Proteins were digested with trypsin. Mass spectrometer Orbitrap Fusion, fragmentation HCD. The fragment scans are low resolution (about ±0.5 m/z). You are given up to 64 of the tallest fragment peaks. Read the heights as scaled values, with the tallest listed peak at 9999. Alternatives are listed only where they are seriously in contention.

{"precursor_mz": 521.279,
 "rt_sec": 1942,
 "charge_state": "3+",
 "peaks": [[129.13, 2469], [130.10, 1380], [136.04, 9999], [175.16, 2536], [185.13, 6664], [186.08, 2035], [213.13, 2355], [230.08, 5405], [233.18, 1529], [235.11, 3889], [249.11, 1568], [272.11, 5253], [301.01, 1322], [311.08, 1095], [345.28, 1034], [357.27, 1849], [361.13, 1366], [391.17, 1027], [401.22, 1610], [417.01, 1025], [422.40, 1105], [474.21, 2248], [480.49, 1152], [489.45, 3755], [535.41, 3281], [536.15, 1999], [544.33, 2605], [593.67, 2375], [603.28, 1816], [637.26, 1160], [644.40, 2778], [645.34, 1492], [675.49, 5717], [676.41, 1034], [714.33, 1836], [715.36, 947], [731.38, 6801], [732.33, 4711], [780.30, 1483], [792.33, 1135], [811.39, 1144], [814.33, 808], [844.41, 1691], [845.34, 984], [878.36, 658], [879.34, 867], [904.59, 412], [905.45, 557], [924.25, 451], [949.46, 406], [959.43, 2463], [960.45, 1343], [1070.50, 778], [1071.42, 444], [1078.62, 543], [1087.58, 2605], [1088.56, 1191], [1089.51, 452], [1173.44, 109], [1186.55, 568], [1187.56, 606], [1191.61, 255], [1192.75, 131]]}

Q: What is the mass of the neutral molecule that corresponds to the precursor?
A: 1560.815 Da, found by subtracting 1.00728 from the m/z and multiplying the difference by 3.

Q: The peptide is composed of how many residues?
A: 13 residues.

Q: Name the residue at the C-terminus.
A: R = arginine.

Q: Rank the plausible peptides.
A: VLYVQDSLKDEPR (very strong)

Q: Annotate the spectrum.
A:
mz,ion
136.04,Y immonium
185.13,a2
675.49,y11 2+
272.11,y2
535.41,y9-H2O 2+
644.40,y5
544.33,y9 2+
1087.58,y9
175.16,y1
959.43,y8
593.67,y10 2+
213.13,b2
603.28,b5
844.41,y7
401.22,y3
645.34,y5 isotope
960.45,y8 isotope
1088.56,y9 isotope
637.26,b11-NH3 2+ or b11-H2O 2+
480.49,y8 2+
845.34,y7 isotope
1070.50,y9-NH3
1186.55,y10
1071.42,y9-NH3 isotope

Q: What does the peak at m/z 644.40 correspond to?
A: m/z 644.40 is identified as y5, representing the last 5 residues (KDEPR), charge 1+.

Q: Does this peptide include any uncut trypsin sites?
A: 1 (after K9).

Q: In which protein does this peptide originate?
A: Prolyl endopeptidase (XELAEV_18029315mg, A0A974CRV8), residues 160 to 172; it is shared, with other genes numbering 3.

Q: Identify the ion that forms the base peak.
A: m/z 136.04 corresponds to Y immonium, i.e. the immonium ion of tyrosine.